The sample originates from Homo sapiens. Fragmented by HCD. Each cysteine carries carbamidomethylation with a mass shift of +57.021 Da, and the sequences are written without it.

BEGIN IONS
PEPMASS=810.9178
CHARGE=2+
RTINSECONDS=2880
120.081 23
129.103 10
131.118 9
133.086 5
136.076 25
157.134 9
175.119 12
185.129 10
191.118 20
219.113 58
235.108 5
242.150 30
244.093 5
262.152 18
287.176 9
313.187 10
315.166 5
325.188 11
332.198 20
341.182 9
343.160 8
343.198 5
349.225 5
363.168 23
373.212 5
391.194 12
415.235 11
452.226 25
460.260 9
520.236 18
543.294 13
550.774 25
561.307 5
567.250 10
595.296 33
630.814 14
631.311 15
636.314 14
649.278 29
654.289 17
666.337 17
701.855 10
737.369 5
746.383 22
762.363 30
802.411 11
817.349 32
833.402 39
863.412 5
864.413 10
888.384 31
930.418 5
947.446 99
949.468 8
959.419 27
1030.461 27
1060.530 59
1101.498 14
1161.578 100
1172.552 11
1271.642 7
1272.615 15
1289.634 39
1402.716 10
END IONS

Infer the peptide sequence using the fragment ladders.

With a charge of 2+, the precursor at m/z 810.9178 amounts to 1619.821 Da as a neutral molecule.

The y series goes from the C-terminus, and its starting value is water plus a proton (19.018):
y1 175.119: +156.101 = R
y2 262.152: +87.033 = S
y3 391.194: +129.042 = E
y4 520.236: +129.042 = E
y5 649.278: +129.042 = E
y6 762.363: +113.085 = L/I
y7 833.402: +71.039 = A
y8 947.446: +114.044 = N
y9 1060.530: +113.084 = L/I
y10 1161.578: +101.048 = T
y11 1289.634: +128.056 = Q
y12 1402.716: +113.082 = L/I
Taking the last y ion from MH+ leaves 218.11 = a gap that fits A + F (order open)

From the N-terminus, the b series, with one proton (1.007) as its origin:
b2 219.113: +218.106 = a gap that fits A + F (order open)
b3 332.198: +113.085 = L/I
b4 460.260: +128.062 = Q
b5 561.307: +101.047 = T

So far the sequence reads <218.106>LQTLNALEEESR, with masses in place of the unread parts. Leu and Ile weigh the same, so both are written L.

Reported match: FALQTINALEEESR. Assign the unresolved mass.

FA weighs 218.106, for the gap of 218.106.
The peptide's calculated mass is 1619.816 Da.

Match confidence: firm
Ion assignments:
| m/z | ion |
|---|---|
| 120.081 | Imm-F |
| 157.134 | internal AL-CO |
| 175.119 | y1 |
| 185.129 | internal AL |
| 191.118 | a2 |
| 219.113 | b2 |
| 242.150 | internal LQ |
| 262.152 | y2 |
| 313.187 | internal ALQ |
| 325.188 | internal LQT-H2O |
| 332.198 | b3 |
| 343.198 | internal LQT |
| 391.194 | y3 |
| 460.260 | b4 |
| 520.236 | y4 |
| 543.294 | b5-H2O |
| 561.307 | b5 |
| 636.314 | y11-H2O²⁺ |
| 649.278 | y5 |
| 762.363 | y6 |
| 802.411 | precursor-NH3²⁺ |
| 833.402 | y7 |
| 930.418 | y8-NH3 |
| 947.446 | y8 |
| 1060.530 | y9 |
| 1161.578 | y10 |
| 1272.615 | y11-NH3 |
| 1289.634 | y11 |
| 1402.716 | y12 |